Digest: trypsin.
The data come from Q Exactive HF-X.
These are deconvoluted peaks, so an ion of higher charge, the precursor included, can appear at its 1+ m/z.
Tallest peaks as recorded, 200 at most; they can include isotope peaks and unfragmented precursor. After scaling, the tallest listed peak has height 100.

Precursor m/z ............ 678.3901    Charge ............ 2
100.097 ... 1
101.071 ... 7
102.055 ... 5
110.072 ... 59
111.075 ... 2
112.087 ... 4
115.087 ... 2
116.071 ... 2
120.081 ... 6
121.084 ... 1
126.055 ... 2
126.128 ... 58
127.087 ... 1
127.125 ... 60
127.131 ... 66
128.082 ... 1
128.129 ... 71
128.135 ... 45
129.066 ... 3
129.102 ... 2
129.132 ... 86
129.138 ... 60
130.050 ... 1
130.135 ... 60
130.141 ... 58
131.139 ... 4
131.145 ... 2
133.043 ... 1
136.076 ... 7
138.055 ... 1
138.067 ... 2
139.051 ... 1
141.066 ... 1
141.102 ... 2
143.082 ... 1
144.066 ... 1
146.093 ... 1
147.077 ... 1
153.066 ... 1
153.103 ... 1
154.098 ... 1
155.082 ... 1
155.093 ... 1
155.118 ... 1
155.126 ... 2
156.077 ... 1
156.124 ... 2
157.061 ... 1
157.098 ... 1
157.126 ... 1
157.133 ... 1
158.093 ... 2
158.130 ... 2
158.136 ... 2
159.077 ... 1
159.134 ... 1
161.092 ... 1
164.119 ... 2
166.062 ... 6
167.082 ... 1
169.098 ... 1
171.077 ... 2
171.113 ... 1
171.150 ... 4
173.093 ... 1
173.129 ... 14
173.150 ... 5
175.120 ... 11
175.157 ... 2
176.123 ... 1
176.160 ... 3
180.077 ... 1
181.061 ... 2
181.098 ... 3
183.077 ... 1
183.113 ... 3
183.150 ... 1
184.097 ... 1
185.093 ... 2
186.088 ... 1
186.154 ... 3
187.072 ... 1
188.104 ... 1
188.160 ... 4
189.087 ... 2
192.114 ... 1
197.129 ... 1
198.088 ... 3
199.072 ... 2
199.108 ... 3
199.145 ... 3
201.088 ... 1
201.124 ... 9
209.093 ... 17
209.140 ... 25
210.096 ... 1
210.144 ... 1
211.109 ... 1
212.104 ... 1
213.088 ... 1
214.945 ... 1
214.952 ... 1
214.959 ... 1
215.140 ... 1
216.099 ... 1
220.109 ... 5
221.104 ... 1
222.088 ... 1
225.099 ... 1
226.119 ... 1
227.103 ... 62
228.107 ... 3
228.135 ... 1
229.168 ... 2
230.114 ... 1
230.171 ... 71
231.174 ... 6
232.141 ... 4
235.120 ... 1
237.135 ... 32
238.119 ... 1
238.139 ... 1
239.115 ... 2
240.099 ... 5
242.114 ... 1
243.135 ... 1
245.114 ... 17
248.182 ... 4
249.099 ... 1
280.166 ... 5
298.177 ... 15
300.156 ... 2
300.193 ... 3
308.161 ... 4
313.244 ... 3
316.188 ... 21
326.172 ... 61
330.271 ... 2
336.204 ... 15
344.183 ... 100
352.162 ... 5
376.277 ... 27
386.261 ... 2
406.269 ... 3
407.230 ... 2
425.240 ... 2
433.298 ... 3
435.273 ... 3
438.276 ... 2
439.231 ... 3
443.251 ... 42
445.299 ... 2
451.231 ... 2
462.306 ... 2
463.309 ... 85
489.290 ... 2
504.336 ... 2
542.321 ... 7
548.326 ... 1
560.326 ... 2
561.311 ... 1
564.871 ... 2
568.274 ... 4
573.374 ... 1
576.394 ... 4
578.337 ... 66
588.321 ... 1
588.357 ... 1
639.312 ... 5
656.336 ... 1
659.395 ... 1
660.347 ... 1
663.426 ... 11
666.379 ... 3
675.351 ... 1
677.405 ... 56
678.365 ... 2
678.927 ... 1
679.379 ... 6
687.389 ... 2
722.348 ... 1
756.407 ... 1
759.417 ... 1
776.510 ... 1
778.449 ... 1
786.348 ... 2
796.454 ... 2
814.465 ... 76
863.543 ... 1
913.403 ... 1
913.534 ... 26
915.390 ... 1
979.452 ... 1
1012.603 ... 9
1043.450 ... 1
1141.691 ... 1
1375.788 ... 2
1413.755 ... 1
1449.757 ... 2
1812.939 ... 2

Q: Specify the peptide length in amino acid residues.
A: The peptide has 10 residues.

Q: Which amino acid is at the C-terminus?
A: Lysine, written K.

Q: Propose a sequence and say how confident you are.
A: (+42.01)-TTVVVHVDSK(+229.16), 99%

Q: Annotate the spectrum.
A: 376.277 y1, 463.309 y2, 578.337 y3, 814.465 y5, 913.534 y6, 1012.603 y7, 144.066 b1, 245.114 b2, 344.183 b3, 443.251 b4, 542.321 b5, 778.449 b7, 445.299 y2-H2O, 560.326 y3-H2O, 561.311 y3-NH3, 659.395 y4-H2O, 796.454 y5-H2O, 227.103 b2-H2O, 326.172 b3-H2O, 425.240 b4-H2O, 116.071 a1, 316.188 a3, 171.150 int. VV-CO, 173.129 int. TV-CO, 183.113 int. TV-H2O, 199.145 int. VV, 201.124 int. TV, 209.140 int. VH-CO, 237.135 int. VH, 300.193 int. TVV, 336.204 int. VVH, 352.162 int. HVD, 435.273 int. VVVH, 451.231 int. VHVD, 110.072 immonium H, 230.171 cleaved tag, 126.128 reporter ion, 127.125 reporter ion, 127.131 reporter ion, 128.129 reporter ion, 128.135 reporter ion, 129.132 reporter ion, 129.138 reporter ion, 130.135 reporter ion, 130.141 reporter ion, 131.139 reporter ion, 131.145 reporter ion, 111.075 immonium H isotope, 210.144 int. VH-CO isotope, 228.107 b2-H2O isotope, 231.174 cleaved tag isotope, 238.139 int. VH isotope

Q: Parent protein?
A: DDB1- and CUL4-associated factor 1 (DCAF1, Q9Y4B6), residues 2 to 11.

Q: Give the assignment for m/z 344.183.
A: The peak at m/z 344.183 comes from b3, that is, the first 3 residues (TTV), charge 1+.

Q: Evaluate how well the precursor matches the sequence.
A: The expected m/z is 678.3902, making the error -0.2 ppm.